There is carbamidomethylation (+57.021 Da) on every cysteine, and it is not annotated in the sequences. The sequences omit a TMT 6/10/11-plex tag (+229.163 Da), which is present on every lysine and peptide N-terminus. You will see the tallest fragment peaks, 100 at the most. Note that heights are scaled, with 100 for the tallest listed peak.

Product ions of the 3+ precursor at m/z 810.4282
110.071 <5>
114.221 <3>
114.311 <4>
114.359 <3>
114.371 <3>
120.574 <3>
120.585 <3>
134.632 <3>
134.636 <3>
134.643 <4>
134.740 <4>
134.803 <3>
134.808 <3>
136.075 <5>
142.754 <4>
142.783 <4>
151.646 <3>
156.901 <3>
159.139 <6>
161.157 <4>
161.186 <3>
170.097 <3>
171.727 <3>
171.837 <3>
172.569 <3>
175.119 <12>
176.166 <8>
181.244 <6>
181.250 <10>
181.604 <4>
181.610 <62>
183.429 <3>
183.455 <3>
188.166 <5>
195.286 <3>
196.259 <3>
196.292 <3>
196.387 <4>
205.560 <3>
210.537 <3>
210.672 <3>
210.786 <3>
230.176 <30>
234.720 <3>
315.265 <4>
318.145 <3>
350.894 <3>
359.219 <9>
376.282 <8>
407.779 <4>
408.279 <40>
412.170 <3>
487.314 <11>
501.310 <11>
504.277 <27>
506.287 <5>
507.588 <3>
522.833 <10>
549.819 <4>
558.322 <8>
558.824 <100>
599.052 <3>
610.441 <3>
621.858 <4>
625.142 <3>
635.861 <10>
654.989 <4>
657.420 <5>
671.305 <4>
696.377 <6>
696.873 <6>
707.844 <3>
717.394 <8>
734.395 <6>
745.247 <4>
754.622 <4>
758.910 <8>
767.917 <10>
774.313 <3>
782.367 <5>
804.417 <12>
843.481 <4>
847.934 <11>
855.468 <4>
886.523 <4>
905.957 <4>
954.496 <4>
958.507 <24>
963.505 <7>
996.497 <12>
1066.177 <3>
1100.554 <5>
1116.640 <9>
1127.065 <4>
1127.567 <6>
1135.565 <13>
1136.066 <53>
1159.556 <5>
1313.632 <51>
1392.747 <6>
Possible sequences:
1. LKDGEDPGYTLYDLSER, probability 0.99
Chemical formula: C102[13C]8H171N23[15N]2O36; Monoisotopic mass: 2428.2528 Da; Precursor error: +4.1 ppm; Backbone bonds with an ion: 9 of 16; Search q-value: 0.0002; From protein: Glutamate decarboxylase beta (gadB, P69911); Protein positions: 382-398; Taxon: Escherichia coli; Observed mass: 2428.263 Da; Order not fixed by the main ion series: L1-D3, G4-E5, P7-G8, Y12-D13, L14-E16
Peak identities: 136.075: Y immonium | 175.119: y1 | 315.265: a1 | 318.145: int(PGY) | 408.279: b3 2+ | 501.310: b5 2+ | 504.277: y4 | 549.819: b6-H2O 2+ | 558.824: b6 2+ | 635.861: b8 2+ | 717.394: b9 2+ | 758.910: b10-H2O 2+ | 767.917: b10 2+ | 782.367: y6 | 804.417: prec-H2O 3+ | 954.496: b13-H2O 2+ | 963.505: b13 2+ | 996.497: y8 | 1116.640: b6 | 1159.556: y9 | 1313.632: y11

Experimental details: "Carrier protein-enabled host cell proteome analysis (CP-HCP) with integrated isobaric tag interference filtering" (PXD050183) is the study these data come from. Material from Escherichia coli was analysed. Experimental condition: strain: DH5-alpha; material: cell lysate digest; medium: LB broth. The proteins were cleaved with trypsin. Recorded with HCD fragmentation (instrument: Orbitrap Fusion).